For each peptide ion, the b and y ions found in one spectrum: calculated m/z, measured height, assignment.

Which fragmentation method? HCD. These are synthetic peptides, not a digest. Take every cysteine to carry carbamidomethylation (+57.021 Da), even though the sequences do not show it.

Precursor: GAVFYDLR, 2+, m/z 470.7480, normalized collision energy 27
129.066; 6 b2
175.119; 3 y1
228.134; 24 b3
283.650; 1 y4 2+
288.203; 39 y2
357.184; 6 y5 2+
375.203; 2 b4
403.230; 11 y3
406.719; 4 y6 2+
538.266; 1 b5
566.293; 55 y4
713.362; 100 y5
812.430; 14 y6

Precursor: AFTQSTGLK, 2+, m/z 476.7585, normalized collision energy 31
147.113; 28 y1
219.113; 21 b2
260.197; 6 y2
317.182; 1 y6 2+
317.218; 7 y3
320.160; 4 b3
367.706; 6 y7 2+
418.266; 7 y4
441.240; 5 y8 2+
505.298; 33 y5
633.357; 20 y6
734.404; 100 y7
806.404; 4 b8
881.473; 4 y8

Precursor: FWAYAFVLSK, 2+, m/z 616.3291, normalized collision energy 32
147.113; 6 y1
234.145; 20 y2
334.155; 76 b2
347.229; 37 y3
405.192; 17 b3
414.237; 1 y7 2+
446.297; 20 y4
542.795; 1 y9 2+
568.255; 1 b4
593.366; 19 y5
639.293; 3 b5
664.403; 26 y6
786.361; 1 b6
827.466; 39 y7
885.429; 1 b7
898.503; 100 y8
1084.583; 8 y9

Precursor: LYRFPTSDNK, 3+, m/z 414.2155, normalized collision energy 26
147.113; 6 y1
217.132; 1 b3 2+
232.111; 1 y4 2+
261.156; 32 y2
290.666; 4 b4 2+
331.161; 3 y6 2+
339.192; 6 b5 2+
376.183; 3 y3
389.716; 3 b6 2+
433.256; 8 b3
463.215; 20 y4
482.746; 24 y8 2+
490.745; 1 b8 2+
547.767; 1 b9 2+
564.278; 100 y9 2+
580.324; 14 b4
661.315; 5 y6
778.425; 1 b6
808.384; 1 y7
980.484; 1 b8

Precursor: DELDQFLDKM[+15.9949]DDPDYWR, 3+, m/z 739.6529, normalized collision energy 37
175.119; 15 y1
245.077; 53 b2
358.161; 2 b3
361.198; 8 y2
368.674; 6 y5 2+
524.262; 42 y3
639.289; 8 y4
678.780; 2 y10 2+
735.322; 2 y11 2+
736.341; 100 y5
851.368; 10 y6
966.395; 11 y7
1113.431; 3 y8

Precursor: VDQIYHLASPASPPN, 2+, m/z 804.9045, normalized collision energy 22
133.061; 1 y1
230.114; 6 y2
327.166; 100 y3
343.161; 1 b3
414.198; 10 y4
456.245; 1 b4
485.235; 1 y5
577.285; 1 y11 2+
582.288; 15 y6
598.309; 1 b11 2+
619.309; 1 b5
641.825; 1 b12 2+
669.320; 4 y7
690.351; 4 b13 2+
697.857; 1 y13 2+
738.878; 2 b14 2+
740.357; 1 y8
756.367; 1 b6
853.441; 1 y9
869.452; 2 b7
940.489; 7 b8
990.500; 1 y10
1027.521; 14 b9
1124.573; 1 b10
1153.564; 1 y11
1195.611; 6 b11
1266.648; 1 y12
1282.643; 32 b12
1379.695; 1 b13

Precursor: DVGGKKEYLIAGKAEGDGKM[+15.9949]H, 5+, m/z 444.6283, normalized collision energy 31
156.077; 60 y1
215.103; 19 b2
216.107; 3 y3 2+
244.618; 59 y4 2+
272.124; 1 b3
302.131; 2 y5 2+
303.112; 16 y2
330.642; 5 y6 2+
349.163; 2 y10 3+
372.842; 7 y11 3+
395.163; 2 y7 2+
410.536; 8 y12 3+
430.682; 11 y8 2+
448.231; 2 y13 3+
457.241; 10 b5
488.229; 13 y4
494.729; 9 y9 2+
502.585; 1 y14 3+
523.240; 38 y10 2+
558.759; 100 y11 2+
588.298; 3 y16 3+
603.255; 2 y5
615.301; 41 y12 2+
660.277; 18 y6
669.011; 3 y19 3+
671.843; 5 y13 2+
789.320; 9 y7
860.357; 15 y8
990.525; 2 b9
1045.473; 2 y10

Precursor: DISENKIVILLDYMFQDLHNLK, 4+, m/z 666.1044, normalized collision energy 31
147.113; 29 y1
229.118; 100 b2
260.197; 23 y2
374.240; 35 y3
434.238; 10 y7 2+
450.245; 19 b8 2+
506.787; 12 b9 2+
507.772; 43 y8 2+
511.299; 33 y4
563.329; 14 b10 2+
573.292; 34 y9 2+
621.334; 13 y15 3+
624.383; 23 y5
654.824; 46 y10 2+
712.337; 76 y11 2+
739.410; 51 y6
768.879; 80 y12 2+
800.415; 33 b7
801.407; 11 b20 3+
811.766; 56 y20 3+
825.421; 51 y13 2+
867.468; 58 y7
881.963; 40 y14 2+
899.483; 73 b8
1012.567; 56 b9
1014.537; 91 y8
1125.651; 27 b10
1145.577; 33 y9
1423.667; 22 y11

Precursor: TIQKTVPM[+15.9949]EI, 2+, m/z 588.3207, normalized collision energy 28
132.102; 8 y1
215.139; 39 b2
261.145; 6 y2
343.198; 12 b3
384.734; 7 b7 2+
408.180; 7 y3
458.252; 7 b8 2+
471.293; 2 b4
481.255; 5 y8 2+
505.233; 100 y4
522.773; 3 b9 2+
572.340; 8 b5
604.301; 6 y5
671.409; 30 b6
833.444; 10 y7
915.497; 12 b8
961.502; 32 y8
1044.539; 7 b9

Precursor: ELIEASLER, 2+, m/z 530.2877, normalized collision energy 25
175.119; 7 y1
243.134; 100 b2
252.642; 1 y4 2+
288.161; 1 y5 2+
304.162; 12 y2
352.682; 3 y6 2+
356.218; 12 b3
409.224; 42 y7 2+
417.246; 13 y3
465.766; 3 y8 2+
485.261; 4 b4
504.278; 53 y4
556.298; 2 b5
575.315; 83 y5
643.330; 1 b6
704.357; 99 y6
756.414; 1 b7
817.441; 49 y7
885.456; 1 b8
930.525; 1 y8

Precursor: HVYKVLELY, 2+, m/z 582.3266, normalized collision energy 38
182.081; 45 y1
237.135; 100 b2
264.650; 2 b4 2+
295.165; 30 y2
314.184; 4 b5 2+
370.726; 9 b6 2+
400.198; 31 b3
435.248; 9 b7 2+
491.790; 3 b8 2+
528.293; 18 b4
627.361; 19 b5
740.445; 14 b6
764.455; 2 y6
869.488; 12 b7
927.519; 3 y7
982.572; 1 b8